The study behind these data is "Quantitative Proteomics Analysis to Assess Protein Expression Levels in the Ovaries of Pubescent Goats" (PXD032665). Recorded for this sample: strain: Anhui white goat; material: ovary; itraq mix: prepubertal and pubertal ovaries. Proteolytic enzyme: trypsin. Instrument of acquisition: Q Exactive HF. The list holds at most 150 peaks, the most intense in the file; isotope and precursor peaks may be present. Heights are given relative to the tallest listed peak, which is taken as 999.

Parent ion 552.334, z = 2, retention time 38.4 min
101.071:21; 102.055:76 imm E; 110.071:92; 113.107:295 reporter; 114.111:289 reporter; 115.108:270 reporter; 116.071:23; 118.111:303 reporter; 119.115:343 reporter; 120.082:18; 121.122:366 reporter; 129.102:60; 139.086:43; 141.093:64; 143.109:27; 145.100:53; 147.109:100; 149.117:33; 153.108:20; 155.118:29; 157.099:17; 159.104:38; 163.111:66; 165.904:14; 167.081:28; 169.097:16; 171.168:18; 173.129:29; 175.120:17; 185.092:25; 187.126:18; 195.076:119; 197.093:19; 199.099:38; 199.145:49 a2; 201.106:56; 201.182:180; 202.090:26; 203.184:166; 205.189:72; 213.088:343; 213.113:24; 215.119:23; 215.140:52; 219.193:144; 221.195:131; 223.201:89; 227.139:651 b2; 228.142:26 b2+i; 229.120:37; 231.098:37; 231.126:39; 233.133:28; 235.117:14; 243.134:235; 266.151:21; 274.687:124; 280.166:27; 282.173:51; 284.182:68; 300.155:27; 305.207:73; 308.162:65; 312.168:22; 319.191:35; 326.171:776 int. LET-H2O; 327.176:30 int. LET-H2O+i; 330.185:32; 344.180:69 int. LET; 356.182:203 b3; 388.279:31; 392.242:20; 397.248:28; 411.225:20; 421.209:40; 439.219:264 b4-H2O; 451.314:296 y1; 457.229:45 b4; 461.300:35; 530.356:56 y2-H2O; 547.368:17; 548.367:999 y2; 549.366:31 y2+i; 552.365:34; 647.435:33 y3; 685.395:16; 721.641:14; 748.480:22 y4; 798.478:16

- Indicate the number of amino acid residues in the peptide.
  It contains 7 residues.

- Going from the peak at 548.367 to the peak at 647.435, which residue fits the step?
  The spacing comes out at 99.068. That corresponds to valine (V), residue mass 99.068.

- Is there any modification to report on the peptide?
  Yes, the peptide bears acetylation on the N-terminus and an iTRAQ 8-plex tag on K7.

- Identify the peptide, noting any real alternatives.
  {"[Acetyl]-ALETVPK[iTRAQ8plex]": "99%"}

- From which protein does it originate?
  Transcription elongation factor SPT4 (SUPT4H1, A0A452G929), residues 2 to 8.

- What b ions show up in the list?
  b2, b3 and b4.

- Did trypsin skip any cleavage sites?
  Zero missed sites.

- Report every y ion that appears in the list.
  y1, y2, y3 and y4.